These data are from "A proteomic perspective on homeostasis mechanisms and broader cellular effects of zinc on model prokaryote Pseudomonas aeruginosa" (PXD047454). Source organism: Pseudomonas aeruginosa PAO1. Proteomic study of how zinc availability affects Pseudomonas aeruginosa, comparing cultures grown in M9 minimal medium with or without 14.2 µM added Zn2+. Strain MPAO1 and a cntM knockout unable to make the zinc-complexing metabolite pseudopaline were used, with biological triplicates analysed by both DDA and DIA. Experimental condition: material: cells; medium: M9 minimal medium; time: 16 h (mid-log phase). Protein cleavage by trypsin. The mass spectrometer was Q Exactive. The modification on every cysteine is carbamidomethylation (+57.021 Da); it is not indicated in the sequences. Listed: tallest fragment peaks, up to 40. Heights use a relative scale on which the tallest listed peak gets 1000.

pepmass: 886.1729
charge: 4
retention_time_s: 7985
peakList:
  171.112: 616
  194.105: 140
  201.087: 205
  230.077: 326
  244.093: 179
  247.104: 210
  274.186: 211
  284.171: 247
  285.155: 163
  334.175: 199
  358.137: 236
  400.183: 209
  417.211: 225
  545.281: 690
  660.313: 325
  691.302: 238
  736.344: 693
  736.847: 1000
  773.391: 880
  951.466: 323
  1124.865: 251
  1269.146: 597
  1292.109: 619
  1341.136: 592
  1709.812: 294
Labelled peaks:
284.171 y(2)
545.281 y(4)
660.313 y(5)
773.391 y(6)
334.175 y(8)³⁺
1341.136 y(23)²⁺
171.112 b(2)
285.155 b(3)
400.183 b(4)
691.302 b(6)
230.077 internal ND
244.093 internal DQ
358.137 internal NDQ
Sequences that fit:
- AVNDQYGIVNGHVETVHSYTNDQNLIDNFHK | probable
Explained intensity: 51%; Bond coverage: 10 of 30; Source protein: Glyceraldehyde-3-phosphate dehydrogenase-like protein (gap2, Q02PG5); Position in protein: 283-313; Observed mass: 3540.662 Da; Order taken from the database: A1-V2, Q5-Y6, G7-I8, V9-Q23, N24-L25, N28-F29, H30-K31